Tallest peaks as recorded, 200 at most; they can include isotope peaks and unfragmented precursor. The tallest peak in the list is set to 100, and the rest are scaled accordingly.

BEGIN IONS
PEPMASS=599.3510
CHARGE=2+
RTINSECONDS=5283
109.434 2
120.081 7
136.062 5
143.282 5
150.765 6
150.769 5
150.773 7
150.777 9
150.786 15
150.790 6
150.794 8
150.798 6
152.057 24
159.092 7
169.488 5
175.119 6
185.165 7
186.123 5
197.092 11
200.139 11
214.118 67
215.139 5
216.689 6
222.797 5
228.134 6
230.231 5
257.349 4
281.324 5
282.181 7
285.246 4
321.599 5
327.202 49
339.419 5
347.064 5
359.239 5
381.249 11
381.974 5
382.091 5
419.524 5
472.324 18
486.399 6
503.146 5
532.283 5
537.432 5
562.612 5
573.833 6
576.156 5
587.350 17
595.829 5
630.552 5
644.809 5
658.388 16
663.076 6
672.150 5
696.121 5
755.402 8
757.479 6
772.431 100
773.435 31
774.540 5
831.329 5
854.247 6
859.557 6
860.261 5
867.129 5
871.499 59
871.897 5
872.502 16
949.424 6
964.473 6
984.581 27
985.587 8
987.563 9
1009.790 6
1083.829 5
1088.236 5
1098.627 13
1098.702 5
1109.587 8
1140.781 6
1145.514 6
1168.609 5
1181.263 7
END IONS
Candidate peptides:
1. VNLVNADLLAR 99%
Mass error: -0.2 ppm
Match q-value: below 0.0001
Taxon: Chlamydomonas reinhardtii
Precursor neutral mass: 1196.687 Da
Residues whose order the peaks leave open: L9-A10
Marked peaks: 175.119 y1 | 359.239 y3 | 472.324 y4 | 587.350 y5 | 658.388 y6 | 772.431 y7 | 871.499 y8 | 984.581 y9 | 1098.627 y10 | 214.118 b2 | 327.202 b3 | 755.402 y7-NH3 | 197.092 b2-NH3 | 186.123 a2 | 200.139 int(NL-CO) | 228.134 int(NL) | 773.435 y7 13C | 872.502 y8 13C | 985.587 y9 13C

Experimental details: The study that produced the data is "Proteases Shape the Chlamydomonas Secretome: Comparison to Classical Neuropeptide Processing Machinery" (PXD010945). Material from Chlamydomonas reinhardtii was analysed. Conditions of this sample: material: soluble secretome of mating gametes; extract: SDS-PAGE gel slice, tryptic digest. Digestion: trypsin. Mass spectrometer used: Orbitrap Fusion.